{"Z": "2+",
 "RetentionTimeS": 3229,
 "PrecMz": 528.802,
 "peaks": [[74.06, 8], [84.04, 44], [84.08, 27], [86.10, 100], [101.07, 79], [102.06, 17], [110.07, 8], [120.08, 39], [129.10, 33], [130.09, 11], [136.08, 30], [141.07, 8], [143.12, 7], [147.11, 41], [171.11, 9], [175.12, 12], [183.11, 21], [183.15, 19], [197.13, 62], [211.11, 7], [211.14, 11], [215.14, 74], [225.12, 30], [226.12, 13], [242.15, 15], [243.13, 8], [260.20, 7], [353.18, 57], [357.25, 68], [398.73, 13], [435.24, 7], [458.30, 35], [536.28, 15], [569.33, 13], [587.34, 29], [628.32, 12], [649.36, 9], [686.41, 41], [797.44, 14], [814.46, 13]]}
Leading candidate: ELQVETPIK
Certainty: 99%
Modified residues: none
Theoretical neutral mass: 1055.5863 Da
Intensity explained: 76%
Backbone bonds with an ion: 7 of 8
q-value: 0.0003
Neutral mass: 1055.589 Da
Order taken from the database: E1-L2
What each peak is: T immonium = 74.06, E-H2O immonium = 84.04, K-NH3 immonium = 84.08, L/I immonium = 86.10, Q immonium = 101.07, a1 = 102.06, y1-H2O = 129.10, y1-NH3 = 130.09, y1 = 147.11, PI-CO internal = 183.15, PI internal = 211.14, a2 = 215.14, b2-H2O = 225.12, LQ internal = 242.15, b2 = 243.13, y2 = 260.20, b3-H2O = 353.18, y3 = 357.25, y7-H2O²⁺ = 398.73, y4 = 458.30, y5-H2O = 569.33, y5 = 587.34, y6 = 686.41, y7-NH3 = 797.44, y7 = 814.46

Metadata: The material is from Dicentrarchus labrax. Recorded for this sample: material: liver; time: 85 days of feeding. Cleavage enzyme: trypsin. MS/MS acquired on Q Exactive.